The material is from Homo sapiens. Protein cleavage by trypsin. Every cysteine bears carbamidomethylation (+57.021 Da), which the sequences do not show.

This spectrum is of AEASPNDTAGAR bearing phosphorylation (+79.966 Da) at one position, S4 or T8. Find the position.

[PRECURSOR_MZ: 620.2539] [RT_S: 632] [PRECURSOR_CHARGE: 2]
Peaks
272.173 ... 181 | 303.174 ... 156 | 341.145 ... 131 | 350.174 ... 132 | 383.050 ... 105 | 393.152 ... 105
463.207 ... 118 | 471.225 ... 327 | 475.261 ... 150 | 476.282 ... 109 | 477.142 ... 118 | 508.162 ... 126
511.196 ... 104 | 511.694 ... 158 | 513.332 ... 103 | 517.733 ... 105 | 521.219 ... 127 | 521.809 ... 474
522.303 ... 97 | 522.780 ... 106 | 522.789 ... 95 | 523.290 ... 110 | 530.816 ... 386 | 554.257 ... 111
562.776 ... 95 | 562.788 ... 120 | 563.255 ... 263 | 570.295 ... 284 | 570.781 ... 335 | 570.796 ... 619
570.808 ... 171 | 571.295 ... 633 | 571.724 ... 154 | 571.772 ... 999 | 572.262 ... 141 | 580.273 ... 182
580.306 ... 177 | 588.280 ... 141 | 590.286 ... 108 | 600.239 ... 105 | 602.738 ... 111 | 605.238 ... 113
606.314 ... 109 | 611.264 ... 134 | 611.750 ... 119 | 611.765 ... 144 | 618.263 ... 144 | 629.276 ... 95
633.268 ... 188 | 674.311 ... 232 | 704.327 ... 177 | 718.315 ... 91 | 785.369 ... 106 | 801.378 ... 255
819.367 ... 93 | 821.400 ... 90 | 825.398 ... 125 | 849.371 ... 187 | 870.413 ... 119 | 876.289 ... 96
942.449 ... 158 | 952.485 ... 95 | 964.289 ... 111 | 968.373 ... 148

The modification resides on S4; written in full, AEAS[+79.9663]PNDTAGAR. Modification at S4 explains y5 at 475.261, y7 at 704.327 and y8 at 801.378; modification at T8 does not.

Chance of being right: 99%
Marked peaks: 303.174 -> y3; 341.145 -> b4-H3PO4; 471.225 -> y10-H3PO4^2; 475.261 -> y5; 511.196 -> y10-H2O^2; 511.694 -> y10-NH3^2; 590.286 -> y6; 704.327 -> y7; 801.378 -> y8; 870.413 -> y9-H3PO4; 968.373 -> y9